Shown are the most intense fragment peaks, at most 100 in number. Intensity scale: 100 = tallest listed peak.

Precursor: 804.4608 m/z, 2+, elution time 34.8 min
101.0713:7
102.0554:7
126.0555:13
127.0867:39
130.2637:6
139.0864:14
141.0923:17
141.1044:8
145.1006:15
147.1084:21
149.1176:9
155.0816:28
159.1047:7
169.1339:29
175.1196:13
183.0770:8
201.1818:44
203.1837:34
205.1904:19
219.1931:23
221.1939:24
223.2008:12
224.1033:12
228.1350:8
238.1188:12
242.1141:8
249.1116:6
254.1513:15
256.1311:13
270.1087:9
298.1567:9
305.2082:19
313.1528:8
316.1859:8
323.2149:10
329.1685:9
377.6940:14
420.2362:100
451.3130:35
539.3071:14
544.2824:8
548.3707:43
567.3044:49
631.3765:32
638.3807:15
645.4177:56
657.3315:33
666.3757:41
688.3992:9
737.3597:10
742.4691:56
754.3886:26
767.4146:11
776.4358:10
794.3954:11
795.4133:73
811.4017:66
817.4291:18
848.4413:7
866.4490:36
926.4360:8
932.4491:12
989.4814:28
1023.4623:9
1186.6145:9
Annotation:
ion	m/z
immonium E	102.0554
whole tag	305.2082
b1	420.2362
y1	451.3130
a2	539.3071
y2	548.3707
b2	567.3044
a3	638.3807
y3	645.4177
b3	666.3757
y4	742.4691
a4	767.4146
b4	795.4133
b5-H2O	848.4413
b5	866.4490
Rank 1: (+304.21)-DFVEAPPPK(+304.21) (very strong)
Chemical formula: C61[13C]14H118N16[15N]2O20 | Monoisotopic mass: 1606.9180 Da | Precursor error: -6.8 ppm | Intensity explained: 41% | Bond coverage: 8 of 8 | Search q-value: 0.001 | Neutral mass: 1606.907 Da

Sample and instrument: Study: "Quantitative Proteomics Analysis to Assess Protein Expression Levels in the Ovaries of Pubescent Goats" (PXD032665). The sample was obtained from Capra hircus. Sample conditions: strain: Anhui white goat; material: ovary; itraq mix: prepubertal and pubertal ovaries. enzyme=trypsin. Data were collected on Q Exactive HF.